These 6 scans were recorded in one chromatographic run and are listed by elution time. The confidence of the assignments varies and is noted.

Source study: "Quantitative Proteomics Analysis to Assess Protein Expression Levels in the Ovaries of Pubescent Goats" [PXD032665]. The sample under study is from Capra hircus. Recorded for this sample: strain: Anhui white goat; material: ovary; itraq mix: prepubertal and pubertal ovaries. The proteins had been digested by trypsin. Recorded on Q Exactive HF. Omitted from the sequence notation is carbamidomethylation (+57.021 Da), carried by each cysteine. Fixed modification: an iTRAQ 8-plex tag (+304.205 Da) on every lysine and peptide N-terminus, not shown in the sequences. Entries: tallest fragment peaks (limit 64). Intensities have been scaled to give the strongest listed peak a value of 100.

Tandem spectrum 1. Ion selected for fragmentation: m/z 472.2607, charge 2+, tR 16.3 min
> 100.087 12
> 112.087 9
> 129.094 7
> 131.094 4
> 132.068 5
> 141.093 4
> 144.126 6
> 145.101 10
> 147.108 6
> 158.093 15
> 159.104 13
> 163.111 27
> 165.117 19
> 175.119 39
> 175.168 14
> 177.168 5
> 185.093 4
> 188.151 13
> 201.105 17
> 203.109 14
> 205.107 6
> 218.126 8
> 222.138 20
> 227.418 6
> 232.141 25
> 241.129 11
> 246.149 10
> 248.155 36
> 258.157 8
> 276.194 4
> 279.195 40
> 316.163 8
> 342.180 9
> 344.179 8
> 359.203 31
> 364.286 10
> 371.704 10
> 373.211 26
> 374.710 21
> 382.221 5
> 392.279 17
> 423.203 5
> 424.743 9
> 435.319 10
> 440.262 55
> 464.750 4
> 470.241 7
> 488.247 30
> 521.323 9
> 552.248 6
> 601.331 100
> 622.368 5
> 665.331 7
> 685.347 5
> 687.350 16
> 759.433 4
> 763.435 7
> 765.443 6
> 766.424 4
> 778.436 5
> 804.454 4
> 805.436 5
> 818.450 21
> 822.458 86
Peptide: unidentified

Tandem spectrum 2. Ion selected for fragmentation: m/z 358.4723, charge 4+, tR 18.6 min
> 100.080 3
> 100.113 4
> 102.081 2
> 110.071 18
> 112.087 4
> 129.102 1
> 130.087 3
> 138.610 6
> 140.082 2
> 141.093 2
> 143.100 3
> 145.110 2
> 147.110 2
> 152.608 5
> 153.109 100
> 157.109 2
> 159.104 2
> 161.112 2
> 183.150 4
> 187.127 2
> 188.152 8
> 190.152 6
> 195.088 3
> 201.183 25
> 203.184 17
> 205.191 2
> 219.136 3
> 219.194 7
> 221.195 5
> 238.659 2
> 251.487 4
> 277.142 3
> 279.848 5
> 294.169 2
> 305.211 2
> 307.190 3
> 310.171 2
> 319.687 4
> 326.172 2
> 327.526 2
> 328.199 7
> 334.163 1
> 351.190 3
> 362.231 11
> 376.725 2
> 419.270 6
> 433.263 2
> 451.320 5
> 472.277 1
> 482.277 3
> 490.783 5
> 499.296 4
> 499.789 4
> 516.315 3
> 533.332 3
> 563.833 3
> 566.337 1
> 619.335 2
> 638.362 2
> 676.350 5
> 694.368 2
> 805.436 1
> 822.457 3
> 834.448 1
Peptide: no confident match

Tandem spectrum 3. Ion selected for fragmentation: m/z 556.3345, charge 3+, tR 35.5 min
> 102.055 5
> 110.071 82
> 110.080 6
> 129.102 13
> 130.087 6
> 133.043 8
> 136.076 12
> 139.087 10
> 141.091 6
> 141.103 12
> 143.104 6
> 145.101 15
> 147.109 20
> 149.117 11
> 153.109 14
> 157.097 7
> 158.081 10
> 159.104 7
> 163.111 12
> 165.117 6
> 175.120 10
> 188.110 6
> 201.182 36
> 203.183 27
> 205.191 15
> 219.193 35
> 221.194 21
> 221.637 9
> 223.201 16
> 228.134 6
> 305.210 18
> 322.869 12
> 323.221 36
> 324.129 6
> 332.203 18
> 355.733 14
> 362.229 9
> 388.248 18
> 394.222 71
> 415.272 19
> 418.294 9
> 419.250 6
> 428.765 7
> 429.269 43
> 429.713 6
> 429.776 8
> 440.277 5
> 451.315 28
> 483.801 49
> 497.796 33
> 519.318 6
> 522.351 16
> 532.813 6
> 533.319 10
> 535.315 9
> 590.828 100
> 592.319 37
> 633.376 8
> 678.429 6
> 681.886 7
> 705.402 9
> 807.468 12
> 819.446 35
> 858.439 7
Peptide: GTEINVAGVAK (80%)
Peak annotations:
> 102.055 5 = immonium E
> 110.071 82 = n/a
> 110.080 6 = n/a
> 129.102 13 = n/a
> 130.087 6 = n/a
> 133.043 8 = n/a
> 136.076 12 = n/a
> 139.087 10 = n/a
> 141.091 6 = n/a
> 141.103 12 = n/a
> 143.104 6 = n/a
> 145.101 15 = n/a
> 147.109 20 = n/a
> 149.117 11 = n/a
> 153.109 14 = n/a
> 157.097 7 = n/a
> 158.081 10 = n/a
> 159.104 7 = n/a
> 163.111 12 = n/a
> 165.117 6 = n/a
> 175.120 10 = n/a
> 188.110 6 = n/a
> 201.182 36 = n/a
> 203.183 27 = n/a
> 205.191 15 = n/a
> 219.193 35 = n/a
> 221.194 21 = n/a
> 221.637 9 = n/a
> 223.201 16 = n/a
> 228.134 6 = n/a
> 305.210 18 = tag ion
> 322.869 12 = n/a
> 323.221 36 = n/a
> 324.129 6 = n/a
> 332.203 18 = n/a
> 355.733 14 = n/a
> 362.229 9 = b1
> 388.248 18 = n/a
> 394.222 71 = n/a
> 415.272 19 = n/a
> 418.294 9 = n/a
> 419.250 6 = n/a
> 428.765 7 = n/a
> 429.269 43 = n/a
> 429.713 6 = n/a
> 429.776 8 = n/a
> 440.277 5 = n/a
> 451.315 28 = y1
> 483.801 49 = n/a
> 497.796 33 = n/a
> 519.318 6 = n/a
> 522.351 16 = y2
> 532.813 6 = n/a
> 533.319 10 = n/a
> 535.315 9 = n/a
> 590.828 100 = n/a
> 592.319 37 = b3
> 633.376 8 = n/a
> 678.429 6 = n/a
> 681.886 7 = n/a
> 705.402 9 = b4
> 807.468 12 = n/a
> 819.446 35 = b5
> 858.439 7 = n/a

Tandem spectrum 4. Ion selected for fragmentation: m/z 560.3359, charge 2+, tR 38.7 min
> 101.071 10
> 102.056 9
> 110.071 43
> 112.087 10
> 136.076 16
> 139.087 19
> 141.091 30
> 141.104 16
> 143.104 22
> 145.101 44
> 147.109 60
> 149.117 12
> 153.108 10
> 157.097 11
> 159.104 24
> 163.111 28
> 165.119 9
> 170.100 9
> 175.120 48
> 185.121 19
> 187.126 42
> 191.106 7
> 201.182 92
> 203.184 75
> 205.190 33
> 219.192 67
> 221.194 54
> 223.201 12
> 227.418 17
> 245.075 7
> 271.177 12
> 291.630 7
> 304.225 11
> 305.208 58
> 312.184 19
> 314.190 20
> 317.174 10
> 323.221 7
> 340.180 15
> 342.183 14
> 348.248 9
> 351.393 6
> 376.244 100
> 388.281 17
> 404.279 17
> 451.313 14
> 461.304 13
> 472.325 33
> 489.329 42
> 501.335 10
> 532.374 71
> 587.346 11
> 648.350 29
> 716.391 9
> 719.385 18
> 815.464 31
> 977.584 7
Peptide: VEDAILR (70%)
Peak annotations:
> 101.071 10 = n/a
> 102.056 9 = immonium E
> 110.071 43 = n/a
> 112.087 10 = immonium R-NH3
> 136.076 16 = n/a
> 139.087 19 = n/a
> 141.091 30 = n/a
> 141.104 16 = n/a
> 143.104 22 = n/a
> 145.101 44 = n/a
> 147.109 60 = n/a
> 149.117 12 = n/a
> 153.108 10 = n/a
> 157.097 11 = n/a
> 159.104 24 = n/a
> 163.111 28 = n/a
> 165.119 9 = n/a
> 170.100 9 = n/a
> 175.120 48 = y1
> 185.121 19 = n/a
> 187.126 42 = n/a
> 191.106 7 = n/a
> 201.182 92 = n/a
> 203.184 75 = n/a
> 205.190 33 = n/a
> 219.192 67 = n/a
> 221.194 54 = n/a
> 223.201 12 = n/a
> 227.418 17 = n/a
> 245.075 7 = n/a
> 271.177 12 = y2-NH3
> 291.630 7 = n/a
> 304.225 11 = n/a
> 305.208 58 = n/a
> 312.184 19 = n/a
> 314.190 20 = n/a
> 317.174 10 = n/a
> 323.221 7 = n/a
> 340.180 15 = n/a
> 342.183 14 = n/a
> 348.248 9 = n/a
> 351.393 6 = n/a
> 376.244 100 = n/a
> 388.281 17 = n/a
> 404.279 17 = b1
> 451.313 14 = n/a
> 461.304 13 = n/a
> 472.325 33 = y4
> 489.329 42 = n/a
> 501.335 10 = n/a
> 532.374 71 = n/a
> 587.346 11 = y5
> 648.350 29 = b3
> 716.391 9 = y6
> 719.385 18 = b4
> 815.464 31 = n/a
> 977.584 7 = n/a

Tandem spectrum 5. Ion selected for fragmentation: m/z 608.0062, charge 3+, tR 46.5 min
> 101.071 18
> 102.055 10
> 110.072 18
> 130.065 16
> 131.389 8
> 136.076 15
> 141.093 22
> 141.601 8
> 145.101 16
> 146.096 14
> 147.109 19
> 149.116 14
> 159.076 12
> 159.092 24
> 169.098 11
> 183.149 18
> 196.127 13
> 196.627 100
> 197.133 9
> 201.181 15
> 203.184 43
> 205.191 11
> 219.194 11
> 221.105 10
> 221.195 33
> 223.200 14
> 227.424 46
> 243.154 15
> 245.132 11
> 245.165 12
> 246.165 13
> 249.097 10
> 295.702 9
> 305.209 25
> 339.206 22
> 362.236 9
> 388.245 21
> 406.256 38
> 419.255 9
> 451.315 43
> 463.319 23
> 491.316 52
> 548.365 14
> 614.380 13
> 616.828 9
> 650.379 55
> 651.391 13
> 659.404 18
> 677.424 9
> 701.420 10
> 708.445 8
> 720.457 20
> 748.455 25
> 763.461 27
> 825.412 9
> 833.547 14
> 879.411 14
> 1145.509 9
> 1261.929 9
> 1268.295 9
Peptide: unknown

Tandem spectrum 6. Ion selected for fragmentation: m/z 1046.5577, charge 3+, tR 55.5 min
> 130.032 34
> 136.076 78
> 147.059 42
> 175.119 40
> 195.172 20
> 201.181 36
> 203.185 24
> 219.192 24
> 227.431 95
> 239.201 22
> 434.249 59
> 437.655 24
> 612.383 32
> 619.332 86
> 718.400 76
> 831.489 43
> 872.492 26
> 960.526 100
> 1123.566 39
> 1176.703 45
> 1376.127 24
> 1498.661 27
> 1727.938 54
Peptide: unassigned